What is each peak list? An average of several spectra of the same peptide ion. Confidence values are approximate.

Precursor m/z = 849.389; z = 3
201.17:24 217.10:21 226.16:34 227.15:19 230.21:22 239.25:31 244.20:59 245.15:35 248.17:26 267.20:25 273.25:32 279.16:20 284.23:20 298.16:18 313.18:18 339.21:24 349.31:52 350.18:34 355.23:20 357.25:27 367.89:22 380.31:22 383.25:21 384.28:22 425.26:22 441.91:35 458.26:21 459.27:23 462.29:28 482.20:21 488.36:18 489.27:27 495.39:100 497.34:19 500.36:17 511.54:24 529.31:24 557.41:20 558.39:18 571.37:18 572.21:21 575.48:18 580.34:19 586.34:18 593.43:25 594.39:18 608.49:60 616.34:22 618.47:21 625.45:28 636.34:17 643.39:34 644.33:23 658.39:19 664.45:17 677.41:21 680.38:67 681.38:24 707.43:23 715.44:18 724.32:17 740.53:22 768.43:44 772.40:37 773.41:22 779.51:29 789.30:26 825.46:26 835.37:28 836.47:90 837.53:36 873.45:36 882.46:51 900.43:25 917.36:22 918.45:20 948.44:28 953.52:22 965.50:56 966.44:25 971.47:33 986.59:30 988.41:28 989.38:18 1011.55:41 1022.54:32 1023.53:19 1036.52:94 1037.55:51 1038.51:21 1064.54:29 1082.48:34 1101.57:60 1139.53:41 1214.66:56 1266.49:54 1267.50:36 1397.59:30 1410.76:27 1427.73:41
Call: N[+0.9840]SQTGNWQAYDMIAEGVSMITTK [strong]; else NSQTGN[+0.9840]WQAYDMIAEGVSMITTK [very weak]
Positional isomers that this scan does not fully resolve.
Elemental formula: C108H168N28O39S2; Explained intensity: 30%; Bonds covered: 15 of 22; Source protein: Intermembrane phospholipid transport system binding protein MlaC (mlaC, P0ADV7); Order not fixed by the main ion series: N1-G5, N6-W7, Y10-D11, T22-K23
Ions assigned (best match): y2-H2O at 230.21; y2 at 248.17; y3 at 349.31; y4 at 462.29; b5 at 489.27; y11²⁺ at 575.48; y5 at 593.43; y6 at 680.38; y6 iso1 at 681.38; y7 at 779.51; b7 at 789.30; y8 at 836.47; y8 iso1 at 837.53; b8 at 917.36; y9-NH3 at 948.44; y9 at 965.50; y9 iso1 at 966.44; b9 at 988.41; b9 iso1 at 989.38; y10 at 1036.52; y10 iso1 at 1037.55; b11 at 1266.49; b11 iso1 at 1267.50; b12 at 1397.59

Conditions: Sample from Escherichia coli. Fragment ions were generated by HCD. Low-resolution MS/MS; allow 0.5 m/z on fragment masses.